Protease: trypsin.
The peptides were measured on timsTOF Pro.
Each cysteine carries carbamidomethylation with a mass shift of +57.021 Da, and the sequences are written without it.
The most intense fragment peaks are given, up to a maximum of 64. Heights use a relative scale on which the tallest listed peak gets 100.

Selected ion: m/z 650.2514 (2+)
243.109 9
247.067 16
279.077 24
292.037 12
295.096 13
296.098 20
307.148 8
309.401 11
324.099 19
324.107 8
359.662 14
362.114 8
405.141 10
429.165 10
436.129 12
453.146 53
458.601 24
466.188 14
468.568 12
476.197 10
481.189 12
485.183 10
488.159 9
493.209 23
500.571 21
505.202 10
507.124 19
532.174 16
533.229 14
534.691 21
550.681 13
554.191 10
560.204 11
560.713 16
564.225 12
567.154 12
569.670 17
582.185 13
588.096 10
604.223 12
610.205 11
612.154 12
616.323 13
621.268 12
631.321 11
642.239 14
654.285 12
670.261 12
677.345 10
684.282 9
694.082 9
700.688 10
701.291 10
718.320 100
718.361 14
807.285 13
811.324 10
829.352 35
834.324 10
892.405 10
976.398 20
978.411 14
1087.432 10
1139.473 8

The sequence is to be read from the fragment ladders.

The precursor ion (m/z 650.2514, charge 2+) has a neutral mass of 1298.488 Da.

y ladder (C-terminus first), start = water + proton (19.018):
y2 307.148: +288.130 = tentatively C(+57.02) + K, order unknown
y? 493.209: +186.061 = tentatively W, or A + D, or E + G, order unknown
y? 621.268: +128.059 = Q
y? 718.320: +97.052 = P
y? 976.398: +258.078 = perhaps E + E
y? 1139.473: +163.075 = Y
Last y -> MH+ (whole peptide): 160.02 = C(+57.02)

From the N-terminus, the b series, with one proton (1.007) as its origin:
b2 324.099: +323.092 = tentatively C(+57.02) + Y, order unknown
b3 453.146: +129.047 = E
b4 582.185: +129.039 = E
b6 807.285: +225.100 = tentatively P + Q, order unknown

Reading, N- to C-terminus: CYEEPQ{186.061}{288.130} (unresolved stretches are given as masses).

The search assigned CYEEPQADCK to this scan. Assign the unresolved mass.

AD accounts for the 186.061 gap (calc. 186.064).
C[Carbamidomethyl]K accounts for the 288.130 gap (calc. 288.126).
Calculated mass 1298.491 Da; observed 1298.488 Da.

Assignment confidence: 99%
Ions assigned:
307.148  y2
324.099  b2
359.662  y6^2
405.141  y3-NH3
453.146  b3
493.209  y4
554.191  a4
582.185  b4
621.268  y5
701.291  y6-NH3
718.320  y6
807.285  b6
829.352  y7-H2O
976.398  y8
1139.473  y9